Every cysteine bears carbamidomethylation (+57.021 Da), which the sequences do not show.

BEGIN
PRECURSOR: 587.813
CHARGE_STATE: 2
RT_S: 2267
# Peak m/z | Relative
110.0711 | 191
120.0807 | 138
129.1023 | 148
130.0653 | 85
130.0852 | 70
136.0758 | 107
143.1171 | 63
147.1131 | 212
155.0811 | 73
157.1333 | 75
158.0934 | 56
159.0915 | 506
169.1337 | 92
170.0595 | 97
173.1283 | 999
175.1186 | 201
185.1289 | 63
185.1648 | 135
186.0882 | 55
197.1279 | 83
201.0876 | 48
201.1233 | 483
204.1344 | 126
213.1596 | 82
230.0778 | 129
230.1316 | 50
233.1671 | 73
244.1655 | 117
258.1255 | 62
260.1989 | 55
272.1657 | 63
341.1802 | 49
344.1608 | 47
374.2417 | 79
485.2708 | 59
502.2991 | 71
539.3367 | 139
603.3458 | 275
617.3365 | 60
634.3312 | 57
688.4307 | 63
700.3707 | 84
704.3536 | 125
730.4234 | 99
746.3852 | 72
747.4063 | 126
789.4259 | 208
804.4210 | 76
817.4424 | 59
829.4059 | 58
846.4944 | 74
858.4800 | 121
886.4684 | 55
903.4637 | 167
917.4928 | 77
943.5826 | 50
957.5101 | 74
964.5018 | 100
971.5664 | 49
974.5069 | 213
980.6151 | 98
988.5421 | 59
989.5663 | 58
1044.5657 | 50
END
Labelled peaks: 147.1131 (y1), 260.1989 (y2), 374.2417 (y3), 502.2991 (y4), 603.3458 (y5), 789.4259 (y6), 903.4637 (y7), 974.5069 (y8), 201.1233 (b2), 129.1023 (y1-H2O), 130.0852 (y1-NH3), 485.2708 (y4-NH3), 173.1283 (a2), 244.1655 (a3), 157.1333 (internal LA-CO), 158.0934 (internal AN-CO), 185.1289 (internal LA), 186.0882 (internal AN), 159.0915 (Imm-W)
Best candidate: SLANWTQNLK (confidence 0.99)
Mods: none
Molecular formula: C52H83N15O16
Calculated mass: 1173.6142 Da
Measured neutral mass: 1173.611 Da

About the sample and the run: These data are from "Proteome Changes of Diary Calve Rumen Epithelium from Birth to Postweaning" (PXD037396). Sample: Bos taurus. The sample: strain: Holstein; material: rumen epithelium. Proteins were cut into peptides with trypsin. Precursors were fragmented using HCD; instrument: Q Exactive HF.